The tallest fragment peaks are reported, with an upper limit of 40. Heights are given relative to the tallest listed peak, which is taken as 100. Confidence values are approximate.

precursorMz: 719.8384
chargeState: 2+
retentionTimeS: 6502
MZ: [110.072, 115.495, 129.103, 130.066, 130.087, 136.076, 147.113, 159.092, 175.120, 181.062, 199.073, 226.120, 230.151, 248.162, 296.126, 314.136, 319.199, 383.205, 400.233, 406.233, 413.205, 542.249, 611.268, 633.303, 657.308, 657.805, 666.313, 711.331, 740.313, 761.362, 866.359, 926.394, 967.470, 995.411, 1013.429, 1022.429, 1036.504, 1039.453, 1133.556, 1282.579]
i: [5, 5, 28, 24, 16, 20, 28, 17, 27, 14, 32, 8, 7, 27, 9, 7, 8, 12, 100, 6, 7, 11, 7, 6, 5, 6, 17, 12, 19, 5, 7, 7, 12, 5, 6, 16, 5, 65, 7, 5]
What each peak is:
Y immonium 136.076
y1 175.120
int(PQ) 226.120
y3-NH3 383.205
y3 400.233
b5 633.303
p-NH3^2+ 711.331
b6 761.362
b8-NH3 1022.429
b8 1039.453
y10 1282.579
Hits:
* RFEAEQYDPQR - 0.99
Intensity explained: 44%; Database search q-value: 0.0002; Observed mass: 1437.662 Da

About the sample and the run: Sample conditions: organism: human gut metagenome; material: feces; clinical group: healthy. Protease for the digest: trypsin. Peptides were fragmented with HCD and the spectra were recorded on orbitrap.